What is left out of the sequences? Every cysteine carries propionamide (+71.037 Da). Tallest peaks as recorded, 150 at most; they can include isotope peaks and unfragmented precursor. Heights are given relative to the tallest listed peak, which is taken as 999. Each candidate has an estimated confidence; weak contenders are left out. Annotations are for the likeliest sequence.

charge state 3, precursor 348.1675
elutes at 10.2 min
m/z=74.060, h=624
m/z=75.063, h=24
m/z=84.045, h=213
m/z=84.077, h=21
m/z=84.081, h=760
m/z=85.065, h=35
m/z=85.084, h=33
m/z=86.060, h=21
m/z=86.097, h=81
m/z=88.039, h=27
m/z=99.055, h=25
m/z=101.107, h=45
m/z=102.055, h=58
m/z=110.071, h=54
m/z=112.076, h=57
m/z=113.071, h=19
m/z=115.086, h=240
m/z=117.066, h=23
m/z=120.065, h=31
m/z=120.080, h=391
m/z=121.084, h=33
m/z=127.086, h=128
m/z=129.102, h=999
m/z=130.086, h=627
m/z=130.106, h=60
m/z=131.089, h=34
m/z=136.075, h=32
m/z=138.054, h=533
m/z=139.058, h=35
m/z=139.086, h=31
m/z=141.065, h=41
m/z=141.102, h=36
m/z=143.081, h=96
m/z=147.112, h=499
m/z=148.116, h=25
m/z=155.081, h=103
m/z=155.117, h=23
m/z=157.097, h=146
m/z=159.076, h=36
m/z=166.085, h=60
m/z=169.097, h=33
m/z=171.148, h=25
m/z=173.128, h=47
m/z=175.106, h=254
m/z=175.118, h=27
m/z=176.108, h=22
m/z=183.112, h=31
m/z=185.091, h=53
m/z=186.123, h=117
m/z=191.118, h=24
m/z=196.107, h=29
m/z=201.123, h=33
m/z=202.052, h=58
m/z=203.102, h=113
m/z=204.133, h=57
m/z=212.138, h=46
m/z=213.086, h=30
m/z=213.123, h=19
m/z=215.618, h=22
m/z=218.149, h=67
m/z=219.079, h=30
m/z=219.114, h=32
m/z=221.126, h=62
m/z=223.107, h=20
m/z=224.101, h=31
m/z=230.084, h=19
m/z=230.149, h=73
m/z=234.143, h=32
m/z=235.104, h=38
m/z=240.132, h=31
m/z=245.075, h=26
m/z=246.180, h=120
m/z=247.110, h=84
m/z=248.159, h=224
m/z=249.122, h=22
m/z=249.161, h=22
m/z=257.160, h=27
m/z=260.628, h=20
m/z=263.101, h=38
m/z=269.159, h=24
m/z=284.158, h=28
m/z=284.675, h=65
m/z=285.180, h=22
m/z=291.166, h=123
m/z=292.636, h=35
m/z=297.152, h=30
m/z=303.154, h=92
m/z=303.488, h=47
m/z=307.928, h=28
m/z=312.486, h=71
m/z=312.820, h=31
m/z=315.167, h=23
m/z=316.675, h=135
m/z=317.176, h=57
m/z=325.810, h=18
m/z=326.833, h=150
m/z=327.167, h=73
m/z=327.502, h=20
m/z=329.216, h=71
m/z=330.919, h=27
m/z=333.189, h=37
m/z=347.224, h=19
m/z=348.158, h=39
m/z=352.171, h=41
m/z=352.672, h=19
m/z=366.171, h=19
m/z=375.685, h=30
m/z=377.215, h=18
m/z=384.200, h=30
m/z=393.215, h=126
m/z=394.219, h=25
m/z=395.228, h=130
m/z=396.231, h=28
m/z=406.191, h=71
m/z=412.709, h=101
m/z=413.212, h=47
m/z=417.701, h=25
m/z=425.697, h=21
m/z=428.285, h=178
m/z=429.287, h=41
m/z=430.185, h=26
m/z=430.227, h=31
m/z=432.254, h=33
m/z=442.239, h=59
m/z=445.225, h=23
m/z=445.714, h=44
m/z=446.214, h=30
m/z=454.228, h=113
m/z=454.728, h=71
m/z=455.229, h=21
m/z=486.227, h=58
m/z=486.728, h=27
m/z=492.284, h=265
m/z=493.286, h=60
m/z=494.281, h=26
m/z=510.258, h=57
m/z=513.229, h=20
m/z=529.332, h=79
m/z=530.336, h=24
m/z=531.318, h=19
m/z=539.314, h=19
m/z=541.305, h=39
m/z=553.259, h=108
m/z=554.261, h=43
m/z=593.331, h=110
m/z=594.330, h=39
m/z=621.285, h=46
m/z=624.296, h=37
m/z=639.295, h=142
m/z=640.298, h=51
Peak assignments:
| m/z | ion |
|---|---|
| 147.112 | y1 +K |
| 74.060 | y1^2 |
| 248.159 | y2 +T |
| 395.228 | y3 +F |
| 510.258 | y4 +D |
| 639.295 | y5 +E |
| 384.200 | y6^2 +K |
| 412.709 | y7^2 +G |
| 486.227 | y8^2 +M[Oxidation] |
| 219.079 | b2 +AM[Oxidation] |
| 129.102 | y1-H2O |
| 130.086 | y1-NH3 |
| 230.149 | y2-H2O |
| 377.215 | y3-H2O |
| 621.285 | y5-H2O |
| 375.685 | y6-NH3^2 |
| 454.228 | y8-CH4SO^2 |
| 155.081 | b2-CH4SO |
| 326.833 | precursor-CH4SO^3 |
| 315.167 | internal-GKE |
| 84.045 | immonium E-H2O |
| 84.081 | immonium K-NH3 |
| 88.039 | immonium D |
| 101.107 | immonium K |
| 102.055 | immonium E |
| 120.080 | immonium F |
| 85.084 | immonium K-NH3+i |
| 121.084 | immonium F+i |
| 130.106 | y1-H2O+i |
| 131.089 | y1-NH3+i |
| 148.116 | y1+i |
| 249.161 | y2+i |
| 327.167 | precursor-CH4SO^3+i |
| 327.502 | precursor-CH4SO^3+2i |
| 396.231 | y3+i |
| 413.212 | y7^2+i |
| 454.728 | y8-CH4SO^2+i |
| 455.229 | y8-CH4SO^2+2i |
| 486.728 | y8^2+i |
| 640.298 | y5+i |
Putative peptide: AM[Oxidation]GKEDFTK
Assignment confidence: 99%
Modifications: oxidation on M2
Mass error: +0.5 ppm
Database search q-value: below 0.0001
Protein's organism: Homo sapiens

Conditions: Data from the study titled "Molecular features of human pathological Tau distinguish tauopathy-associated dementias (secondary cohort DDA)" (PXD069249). This sample is of Homo sapiens origin. Conditions of this sample: material: brain tissue, Brodmann area 39; extract: sarkosyl-insoluble fraction; clinical group: corticobasal degeneration. The sample was digested using trypsin. MS/MS on Q Exactive HF, fragmentation by HCD.